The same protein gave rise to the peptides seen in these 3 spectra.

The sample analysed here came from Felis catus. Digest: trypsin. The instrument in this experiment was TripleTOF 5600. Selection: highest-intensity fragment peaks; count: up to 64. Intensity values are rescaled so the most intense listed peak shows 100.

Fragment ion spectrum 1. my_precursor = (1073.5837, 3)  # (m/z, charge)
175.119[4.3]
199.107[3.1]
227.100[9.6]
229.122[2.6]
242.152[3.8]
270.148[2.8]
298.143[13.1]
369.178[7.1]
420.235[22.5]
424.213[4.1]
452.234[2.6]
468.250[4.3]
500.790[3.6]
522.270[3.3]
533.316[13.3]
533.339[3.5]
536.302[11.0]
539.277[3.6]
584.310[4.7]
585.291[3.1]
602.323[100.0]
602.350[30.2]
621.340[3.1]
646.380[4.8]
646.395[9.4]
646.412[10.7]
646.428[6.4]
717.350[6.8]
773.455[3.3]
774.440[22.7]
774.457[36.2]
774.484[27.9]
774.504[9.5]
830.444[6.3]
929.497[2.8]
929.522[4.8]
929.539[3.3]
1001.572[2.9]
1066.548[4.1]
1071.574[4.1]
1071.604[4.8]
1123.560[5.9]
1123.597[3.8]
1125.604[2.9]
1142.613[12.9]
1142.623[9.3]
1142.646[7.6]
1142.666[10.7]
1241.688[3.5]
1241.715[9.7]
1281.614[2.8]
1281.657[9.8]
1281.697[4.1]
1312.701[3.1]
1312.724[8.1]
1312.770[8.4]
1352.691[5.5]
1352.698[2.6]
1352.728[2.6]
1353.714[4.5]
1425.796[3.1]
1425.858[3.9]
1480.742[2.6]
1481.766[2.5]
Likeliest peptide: [iTRAQ8plex]-DLLQPEAAVALLEAQAGTGHVIDPATSAR
Probability: 99%
Fragment assignments: 175.119 is y1, 602.323 is y6, 717.350 is y7, 830.444 is y8, 929.497 is y9, 1066.548 is y10, 1123.597 is y11, 1281.657 is y13, 1352.691 is y14, 1480.742 is y15, 420.235 is b1, 533.316 is b2, 646.412 is b3, 774.457 is b4, 1071.604 is b7, 1142.646 is b8, 1241.715 is b9, 1312.724 is b10, 584.310 is y6-18, 585.291 is y6-17, 1125.604 is b8-17, 199.107 is internal-PE-28, 227.100 is internal-PE, 242.152 is internal-LQ, 369.178 is internal-PEAA, 539.277 is internal-PEAAVA

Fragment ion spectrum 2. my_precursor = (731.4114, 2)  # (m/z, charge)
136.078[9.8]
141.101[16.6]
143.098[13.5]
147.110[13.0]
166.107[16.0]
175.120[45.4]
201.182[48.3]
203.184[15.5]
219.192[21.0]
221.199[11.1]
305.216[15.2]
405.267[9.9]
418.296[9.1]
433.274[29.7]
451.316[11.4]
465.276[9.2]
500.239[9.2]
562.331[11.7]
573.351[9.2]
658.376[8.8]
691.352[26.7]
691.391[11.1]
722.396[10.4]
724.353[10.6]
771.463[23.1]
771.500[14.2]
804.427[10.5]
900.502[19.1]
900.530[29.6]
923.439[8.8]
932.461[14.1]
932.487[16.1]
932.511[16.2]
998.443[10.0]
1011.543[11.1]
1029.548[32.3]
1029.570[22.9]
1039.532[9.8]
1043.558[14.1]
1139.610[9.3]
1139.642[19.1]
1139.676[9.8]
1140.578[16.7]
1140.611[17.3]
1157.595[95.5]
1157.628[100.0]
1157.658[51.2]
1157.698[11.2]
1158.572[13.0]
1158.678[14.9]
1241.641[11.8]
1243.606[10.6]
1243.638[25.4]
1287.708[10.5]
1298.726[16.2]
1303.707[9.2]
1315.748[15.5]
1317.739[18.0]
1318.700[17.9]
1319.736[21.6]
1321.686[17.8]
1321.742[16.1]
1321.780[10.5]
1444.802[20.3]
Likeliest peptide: [iTRAQ8plex]-QEELQLLER
Probability: 99%
Fragment assignments: 175.120 is y1, 658.376 is y5, 771.463 is y6, 900.502 is y7, 1029.548 is y8, 433.274 is b1, 691.352 is b3, 804.427 is b4, 932.487 is b5, 1158.678 is b7, 1287.708 is b8, 1011.543 is y8-18, 405.267 is a1, 722.396 is precursor-18^2

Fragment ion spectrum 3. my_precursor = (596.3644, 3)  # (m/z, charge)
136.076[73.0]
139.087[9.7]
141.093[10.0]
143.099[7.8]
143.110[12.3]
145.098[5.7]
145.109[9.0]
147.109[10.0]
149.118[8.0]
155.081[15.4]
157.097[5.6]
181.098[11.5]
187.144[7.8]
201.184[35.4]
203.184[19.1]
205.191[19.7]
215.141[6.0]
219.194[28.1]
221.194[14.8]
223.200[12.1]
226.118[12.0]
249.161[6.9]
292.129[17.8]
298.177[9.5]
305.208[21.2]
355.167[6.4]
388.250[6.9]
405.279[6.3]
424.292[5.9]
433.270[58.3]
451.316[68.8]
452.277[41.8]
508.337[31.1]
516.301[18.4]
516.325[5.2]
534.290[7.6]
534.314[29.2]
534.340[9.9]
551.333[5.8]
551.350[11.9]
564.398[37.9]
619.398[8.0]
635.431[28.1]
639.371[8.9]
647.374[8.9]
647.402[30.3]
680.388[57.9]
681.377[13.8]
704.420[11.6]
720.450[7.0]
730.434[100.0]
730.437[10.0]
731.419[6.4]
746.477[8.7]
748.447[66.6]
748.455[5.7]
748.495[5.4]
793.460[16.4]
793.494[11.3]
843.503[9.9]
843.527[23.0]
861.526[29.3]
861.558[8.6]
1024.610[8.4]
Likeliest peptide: [iTRAQ8plex]-QTLTIYQALK[iTRAQ8plex]
Probability: 99%
Fragment assignments: 451.316 is y1, 564.398 is y2, 635.431 is y3, 452.277 is y9^3, 433.270 is b1, 534.314 is b2, 647.402 is b3, 748.447 is b4, 861.526 is b5, 1024.610 is b6, 746.477 is y4-17, 516.301 is b2-18, 730.437 is b4-18, 731.419 is b4-17, 843.527 is b5-18, 405.279 is a1, 619.398 is a3, 720.450 is a4, 292.129 is internal-YQ, 136.076 is immonium Y

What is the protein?
Plectin (PYGM, A0ABI7VTX6).